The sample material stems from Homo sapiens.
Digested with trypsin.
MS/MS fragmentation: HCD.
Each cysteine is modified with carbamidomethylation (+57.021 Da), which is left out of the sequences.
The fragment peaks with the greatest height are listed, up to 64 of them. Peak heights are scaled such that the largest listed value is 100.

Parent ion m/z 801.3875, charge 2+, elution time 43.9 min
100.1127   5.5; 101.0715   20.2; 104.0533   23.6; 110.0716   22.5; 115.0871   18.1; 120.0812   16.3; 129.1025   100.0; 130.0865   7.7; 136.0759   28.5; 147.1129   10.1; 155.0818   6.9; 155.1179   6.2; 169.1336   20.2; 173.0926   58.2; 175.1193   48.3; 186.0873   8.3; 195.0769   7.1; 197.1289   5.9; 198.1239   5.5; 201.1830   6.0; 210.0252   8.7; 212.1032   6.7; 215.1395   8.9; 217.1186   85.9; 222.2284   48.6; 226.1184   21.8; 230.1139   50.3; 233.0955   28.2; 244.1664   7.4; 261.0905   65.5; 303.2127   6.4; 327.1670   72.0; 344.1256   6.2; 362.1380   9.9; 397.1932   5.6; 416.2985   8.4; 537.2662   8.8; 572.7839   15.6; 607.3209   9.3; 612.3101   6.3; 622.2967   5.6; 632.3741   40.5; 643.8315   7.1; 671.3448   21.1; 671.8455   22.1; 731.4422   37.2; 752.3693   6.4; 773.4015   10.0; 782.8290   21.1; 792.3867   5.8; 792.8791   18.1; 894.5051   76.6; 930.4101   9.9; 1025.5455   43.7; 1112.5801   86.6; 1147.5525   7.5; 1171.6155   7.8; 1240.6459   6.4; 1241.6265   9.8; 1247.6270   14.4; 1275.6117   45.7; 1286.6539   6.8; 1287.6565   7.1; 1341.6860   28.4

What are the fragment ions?
175.1193 -> y1 +R, 303.2127 -> y2 +K, 416.2985 -> y3 +L, 632.3741 -> y5 +SE, 731.4422 -> y6 +V, 894.5051 -> y7 +Y, 1025.5455 -> y8 +M, 1112.5801 -> y9 +S, 1240.6459 -> y10 +Q, 1341.6860 -> y11 +T, 671.3448 -> y11++, 261.0905 -> b2 +ME, 362.1380 -> b3 +T, 612.3101 -> y10-NH3++, 344.1256 -> b3-H2O, 233.0955 -> a2, 792.3867 -> precursor-H2O++, 792.8791 -> precursor-NH3++, 212.1032 -> int(TQ-H2O), 230.1139 -> int(TQ), 101.0715 -> Imm-Q, 104.0533 -> Imm-M, 136.0759 -> Imm-Y, 671.8455 -> y11++ isotope

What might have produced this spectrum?
METQSMYVSELKR
ID confidence: confident, 99%

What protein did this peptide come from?
TNF receptor-associated factor 6 (TRAF6, Q9Y4K3), residues 320 to 332.

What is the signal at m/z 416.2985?
m/z 416.2985: y3, the last 3 residues (LKR), charge 1+.

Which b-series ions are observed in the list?
b2 and b3.